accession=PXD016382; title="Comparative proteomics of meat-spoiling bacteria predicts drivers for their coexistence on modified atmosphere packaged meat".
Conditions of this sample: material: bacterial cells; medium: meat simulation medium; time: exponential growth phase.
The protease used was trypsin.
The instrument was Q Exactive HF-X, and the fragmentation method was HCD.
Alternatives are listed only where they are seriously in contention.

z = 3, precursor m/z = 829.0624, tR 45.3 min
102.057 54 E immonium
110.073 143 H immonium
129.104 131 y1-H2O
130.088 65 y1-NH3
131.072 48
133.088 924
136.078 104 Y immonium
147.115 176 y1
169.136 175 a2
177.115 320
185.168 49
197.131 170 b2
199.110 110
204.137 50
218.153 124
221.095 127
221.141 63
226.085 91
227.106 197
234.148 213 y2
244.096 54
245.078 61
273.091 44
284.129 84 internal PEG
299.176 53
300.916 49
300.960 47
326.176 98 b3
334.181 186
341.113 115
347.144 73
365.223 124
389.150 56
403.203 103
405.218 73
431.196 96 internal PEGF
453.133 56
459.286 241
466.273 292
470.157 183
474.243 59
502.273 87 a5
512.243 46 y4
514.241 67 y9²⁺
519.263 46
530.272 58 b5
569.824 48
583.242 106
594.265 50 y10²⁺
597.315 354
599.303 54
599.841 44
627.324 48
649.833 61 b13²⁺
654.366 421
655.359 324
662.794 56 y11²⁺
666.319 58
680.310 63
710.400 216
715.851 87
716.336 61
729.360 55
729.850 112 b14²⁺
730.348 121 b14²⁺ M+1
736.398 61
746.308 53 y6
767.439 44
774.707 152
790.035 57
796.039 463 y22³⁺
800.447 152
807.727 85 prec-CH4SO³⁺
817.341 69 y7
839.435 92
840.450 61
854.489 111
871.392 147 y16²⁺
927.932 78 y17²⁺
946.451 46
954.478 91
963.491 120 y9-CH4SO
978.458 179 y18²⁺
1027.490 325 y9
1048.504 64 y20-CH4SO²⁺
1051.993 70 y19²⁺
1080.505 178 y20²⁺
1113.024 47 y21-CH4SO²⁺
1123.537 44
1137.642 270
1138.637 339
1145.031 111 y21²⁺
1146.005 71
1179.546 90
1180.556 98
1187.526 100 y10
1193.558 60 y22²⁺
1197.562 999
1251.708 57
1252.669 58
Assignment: VPEGFTISATSAHC[Carbamidomethyl]PIASM[Oxidation]YDSK (confidence 99%)
Chemical formula: C107H165N27O37S2 | Monoisotopic mass: 2484.1301 Da | Precursor mass error: +14.2 ppm | Explained intensity: 33% | Protein: GMP synthase [glutamine-hydrolyzing] (guaA, A0A5F0MV55) | Position in protein: 140-162 | Protein's organism: Carnobacterium divergens | Neutral mass: 2484.165 Da | Stretches of unproven order: S8-A12, P15-I16, S18-M19, Y20-D21
Apparently also in the isolation window: GYIANPSVSLPPNAAGK/2 at m/z 828.46, with y2 204.137, b2 221.095, b3 334.181, b4 405.218, b5 519.263, y7 654.366, y9 854.489, y12 1137.642